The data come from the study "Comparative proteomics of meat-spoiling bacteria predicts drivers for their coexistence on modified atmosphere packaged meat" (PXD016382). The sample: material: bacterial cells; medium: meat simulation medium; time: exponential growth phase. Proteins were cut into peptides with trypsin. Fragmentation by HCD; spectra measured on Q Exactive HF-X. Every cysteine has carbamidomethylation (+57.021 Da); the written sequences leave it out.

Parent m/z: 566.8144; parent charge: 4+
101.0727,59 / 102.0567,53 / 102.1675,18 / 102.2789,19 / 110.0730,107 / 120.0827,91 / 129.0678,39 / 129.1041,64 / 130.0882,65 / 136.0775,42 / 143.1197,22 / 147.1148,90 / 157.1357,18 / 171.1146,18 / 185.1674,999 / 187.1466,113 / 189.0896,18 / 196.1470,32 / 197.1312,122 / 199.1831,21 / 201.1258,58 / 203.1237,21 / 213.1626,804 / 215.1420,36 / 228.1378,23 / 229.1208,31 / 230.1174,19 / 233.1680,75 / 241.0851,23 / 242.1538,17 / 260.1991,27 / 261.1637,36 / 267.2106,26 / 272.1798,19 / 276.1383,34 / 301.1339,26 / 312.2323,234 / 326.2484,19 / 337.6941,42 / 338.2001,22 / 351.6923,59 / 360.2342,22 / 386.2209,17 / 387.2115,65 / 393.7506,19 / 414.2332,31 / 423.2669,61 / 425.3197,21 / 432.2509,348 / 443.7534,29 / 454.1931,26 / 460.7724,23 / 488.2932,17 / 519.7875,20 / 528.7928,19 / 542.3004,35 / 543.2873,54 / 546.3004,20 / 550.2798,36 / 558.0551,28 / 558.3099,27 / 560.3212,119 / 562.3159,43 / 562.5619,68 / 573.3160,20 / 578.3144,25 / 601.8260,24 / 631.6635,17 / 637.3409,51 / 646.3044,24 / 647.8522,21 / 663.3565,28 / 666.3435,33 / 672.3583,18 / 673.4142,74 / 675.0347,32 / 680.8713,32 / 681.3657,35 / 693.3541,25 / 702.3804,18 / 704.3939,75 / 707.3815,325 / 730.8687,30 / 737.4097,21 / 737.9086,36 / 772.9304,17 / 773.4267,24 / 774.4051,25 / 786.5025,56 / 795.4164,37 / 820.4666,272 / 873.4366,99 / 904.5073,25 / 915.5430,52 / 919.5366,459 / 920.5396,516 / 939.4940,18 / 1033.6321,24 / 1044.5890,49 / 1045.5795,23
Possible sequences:
- QIINNHAISTQEELLHYLK: very strong, 99%
Mods: none; Elemental formula: C101H162N28O31; Precursor mass error: +14.3 ppm; Matched intensity: 21%; Cleavages seen: 12 of 18; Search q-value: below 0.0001; Organism: Carnobacterium divergens
Labelled peaks: a1 at 101.07, imm(E) at 102.06, imm(H) at 110.07, y1-H2O at 129.10, y1-NH3 at 130.09, imm(Y) at 136.08, y1 at 147.11, b2 at 242.15, y2 at 260.20, b6-H2O^2 at 351.69, b7-H2O^2 at 387.21, y6^2 at 393.75, y3 at 423.27, b8-H2O^2 at 443.75, y4 at 560.32, precursor-H2O^4 at 562.32, precursor-NH3^4 at 562.56, y9-NH3^2 at 578.31, b11-H2O^2 at 601.83, b12-H2O^2 at 666.34, y11-NH3^2 at 672.36, y5 at 673.41, y17^3 at 675.03, y11^2 at 680.87, b6-H2O at 702.38, b13-H2O^2 at 730.87, y12^2 at 737.41, y12^2 isotope at 737.91, y13^2 at 772.93, b7-H2O at 773.43, b7-NH3 at 774.41, y6 at 786.50, b8 at 904.51, y7 at 915.54, y8 at 1044.59
Probably co-isolated: VIVLFQPSTK/2 at m/z 566.35, with b2 at 213.16, b3 at 312.23, b4 at 425.32, y4 at 432.25, y6 at 707.38, y7 at 820.47, y8 at 919.54